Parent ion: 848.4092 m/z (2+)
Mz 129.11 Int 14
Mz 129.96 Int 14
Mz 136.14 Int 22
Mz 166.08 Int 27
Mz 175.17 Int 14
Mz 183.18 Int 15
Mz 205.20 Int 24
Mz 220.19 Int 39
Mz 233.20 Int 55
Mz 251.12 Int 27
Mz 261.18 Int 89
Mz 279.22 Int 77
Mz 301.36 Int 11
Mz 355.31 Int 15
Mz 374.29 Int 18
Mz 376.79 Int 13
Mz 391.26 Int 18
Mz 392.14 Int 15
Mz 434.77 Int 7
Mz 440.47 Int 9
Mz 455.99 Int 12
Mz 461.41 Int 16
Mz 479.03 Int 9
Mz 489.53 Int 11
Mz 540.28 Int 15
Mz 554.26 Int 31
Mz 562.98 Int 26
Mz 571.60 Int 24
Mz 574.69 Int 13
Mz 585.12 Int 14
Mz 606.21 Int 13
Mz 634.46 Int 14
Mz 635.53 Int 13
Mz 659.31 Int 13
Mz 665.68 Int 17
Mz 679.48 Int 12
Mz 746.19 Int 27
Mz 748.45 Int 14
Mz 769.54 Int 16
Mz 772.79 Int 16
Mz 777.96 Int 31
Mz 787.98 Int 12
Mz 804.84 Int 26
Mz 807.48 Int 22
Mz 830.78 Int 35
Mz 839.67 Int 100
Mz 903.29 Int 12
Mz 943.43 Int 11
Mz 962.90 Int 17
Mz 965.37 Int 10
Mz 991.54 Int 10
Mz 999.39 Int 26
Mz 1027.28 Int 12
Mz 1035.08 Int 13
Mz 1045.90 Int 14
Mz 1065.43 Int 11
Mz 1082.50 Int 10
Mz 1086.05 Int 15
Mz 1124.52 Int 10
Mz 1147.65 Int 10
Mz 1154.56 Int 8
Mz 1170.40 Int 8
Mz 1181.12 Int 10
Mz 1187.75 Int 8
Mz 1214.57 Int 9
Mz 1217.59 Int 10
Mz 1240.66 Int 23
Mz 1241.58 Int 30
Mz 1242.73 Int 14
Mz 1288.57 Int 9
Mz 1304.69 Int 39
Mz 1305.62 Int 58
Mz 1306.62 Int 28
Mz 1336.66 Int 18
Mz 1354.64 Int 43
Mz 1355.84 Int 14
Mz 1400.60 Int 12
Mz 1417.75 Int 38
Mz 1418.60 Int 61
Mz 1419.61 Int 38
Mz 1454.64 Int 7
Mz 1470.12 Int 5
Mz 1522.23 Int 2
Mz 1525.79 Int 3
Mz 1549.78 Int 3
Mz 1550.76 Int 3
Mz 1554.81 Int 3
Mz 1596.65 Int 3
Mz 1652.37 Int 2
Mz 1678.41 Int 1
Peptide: (ac)-VHLSAM(ox)TENTYLMK
ID confidence: 70%
Precursor neutral mass: 1694.804 Da
Explained peaks:
y3 +LMK	391.26
y4 +Y	554.26
y6 +NT	769.54
y8 +TE	999.39
y10 +AM(ox)	1217.59
y11 +S	1304.69
y12 +L	1417.75
y13 +H	1554.81
y13++	777.96
b2 +(ac)-VH	279.22
b11	1305.62
b12 +L	1418.60
b13 +M	1549.78
y1-H2O	129.11
b2-H2O	261.18
b4-H2O	461.41
b6-H2O	679.48
b10-H2O	1124.52
b11-NH3	1288.57
a2	251.12
b3-H2O or y3-NH3	374.29
b12-H2O or y12-NH3	1400.60
parent-H2O++	839.67
imm. Y	136.14
b11 13C	1306.62
b12 13C	1419.61
b13 13C	1550.76

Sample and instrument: The sample was prepared from Danio rerio. Protease: trypsin. The instrument was LTQ Orbitrap, and the fragmentation method was HCD. Fragment masses are of low resolution, good to about 0.5 m/z.